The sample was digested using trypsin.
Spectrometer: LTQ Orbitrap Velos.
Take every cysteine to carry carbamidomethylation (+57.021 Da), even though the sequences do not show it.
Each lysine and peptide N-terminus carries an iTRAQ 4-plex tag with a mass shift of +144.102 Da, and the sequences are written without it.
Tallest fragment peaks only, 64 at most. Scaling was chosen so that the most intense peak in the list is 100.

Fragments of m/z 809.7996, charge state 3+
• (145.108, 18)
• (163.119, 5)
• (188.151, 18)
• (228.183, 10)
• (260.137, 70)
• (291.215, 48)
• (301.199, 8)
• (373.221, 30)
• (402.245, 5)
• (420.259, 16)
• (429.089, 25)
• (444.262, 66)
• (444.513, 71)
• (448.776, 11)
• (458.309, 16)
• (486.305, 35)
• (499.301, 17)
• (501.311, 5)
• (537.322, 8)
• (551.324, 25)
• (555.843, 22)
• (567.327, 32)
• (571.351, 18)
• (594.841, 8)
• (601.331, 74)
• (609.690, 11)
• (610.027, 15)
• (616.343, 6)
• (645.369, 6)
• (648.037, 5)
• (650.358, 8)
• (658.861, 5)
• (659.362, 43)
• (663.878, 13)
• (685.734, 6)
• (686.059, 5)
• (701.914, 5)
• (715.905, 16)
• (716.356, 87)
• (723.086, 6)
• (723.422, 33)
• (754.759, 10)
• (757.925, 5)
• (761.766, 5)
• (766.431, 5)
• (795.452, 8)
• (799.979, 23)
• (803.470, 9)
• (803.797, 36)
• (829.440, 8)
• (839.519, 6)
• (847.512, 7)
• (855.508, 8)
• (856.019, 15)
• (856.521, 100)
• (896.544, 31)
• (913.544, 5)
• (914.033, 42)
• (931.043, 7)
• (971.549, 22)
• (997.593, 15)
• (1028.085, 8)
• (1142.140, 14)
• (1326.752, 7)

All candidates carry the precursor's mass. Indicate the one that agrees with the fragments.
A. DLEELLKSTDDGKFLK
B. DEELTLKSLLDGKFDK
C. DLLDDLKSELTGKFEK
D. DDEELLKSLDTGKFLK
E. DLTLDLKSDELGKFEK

Candidate C: DLLDDLKSELTGKFEK. Matches (b and y ions) = 6 for A, 7 for B, 28 for C, 2 for D and 12 for E.

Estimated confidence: almost certain, 99%
What each peak is: [(856.521, "y11(2+)"), (716.356, "b5"), (601.331, "b4"), (260.137, "b1"), (291.215, "y1"), (659.362, "b9(2+)"), (914.033, "y12(2+)"), (803.797, "prec-18(3+)"), (486.305, "b3"), (723.422, "y15(3+)"), (567.327, "y3"), (896.544, "y5"), (373.221, "b2"), (551.324, "b7(2+)"), (799.979, "y10(2+)"), (555.843, "y7(2+)"), (971.549, "y13(2+)"), (145.108, "tag ion"), (499.301, "y6(2+)"), (420.259, "y2"), (715.905, "b10(2+)"), (458.309, "a3"), (997.593, "y6"), (663.878, "y9(2+)"), (448.776, "y5(2+)"), (1028.085, "y14(2+)"), (650.358, "b9-18(2+)"), (594.841, "b8(2+)"), (829.440, "b6"), (847.512, "y11-18(2+)"), (1326.752, "y9"), (931.043, "b13(2+)"), (839.519, "y4"), (685.734, "y14(3+)"), (616.343, "internal DDLK"), (648.037, "y13(3+)"), (766.431, "b11(2+)"), (686.059, "y14(3+) iso1"), (501.311, "internal DLK"), (402.245, "y2-18")]